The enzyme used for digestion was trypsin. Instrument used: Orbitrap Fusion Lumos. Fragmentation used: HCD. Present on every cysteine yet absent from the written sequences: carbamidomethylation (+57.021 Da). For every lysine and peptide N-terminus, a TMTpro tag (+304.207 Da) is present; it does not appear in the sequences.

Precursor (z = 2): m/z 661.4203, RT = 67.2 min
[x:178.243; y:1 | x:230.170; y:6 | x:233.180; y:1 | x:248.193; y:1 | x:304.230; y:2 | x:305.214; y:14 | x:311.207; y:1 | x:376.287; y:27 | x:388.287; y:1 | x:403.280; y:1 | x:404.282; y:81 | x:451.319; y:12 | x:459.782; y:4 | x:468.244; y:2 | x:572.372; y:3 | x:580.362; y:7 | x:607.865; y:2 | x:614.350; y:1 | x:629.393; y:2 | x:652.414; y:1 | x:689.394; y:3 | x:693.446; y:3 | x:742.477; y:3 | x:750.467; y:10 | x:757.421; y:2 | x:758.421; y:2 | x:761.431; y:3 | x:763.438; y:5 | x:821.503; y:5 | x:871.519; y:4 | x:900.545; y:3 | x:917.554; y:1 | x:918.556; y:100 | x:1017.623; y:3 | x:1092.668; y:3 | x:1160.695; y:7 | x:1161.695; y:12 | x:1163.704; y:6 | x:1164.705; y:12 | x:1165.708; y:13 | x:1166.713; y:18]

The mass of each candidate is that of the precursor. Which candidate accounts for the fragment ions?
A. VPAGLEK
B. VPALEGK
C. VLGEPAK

Option: A; peptide: VPAGLEK. b and y ion matches: 12 for A, 8 for B and 5 for C.

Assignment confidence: 0.99
Ion assignments: intact tag at 305.21; a1 at 376.29; b1 at 404.28; y1 at 451.32; y6++ at 459.78; PAGLE internal at 468.24; b3 at 572.37; y2 at 580.36; b4 at 629.39; precursor-H2O++ at 652.41; y3 at 693.45; b5 at 742.48; y4 at 750.47; y5 at 821.50; b6 at 871.52; y6-H2O at 900.55; y6 at 918.56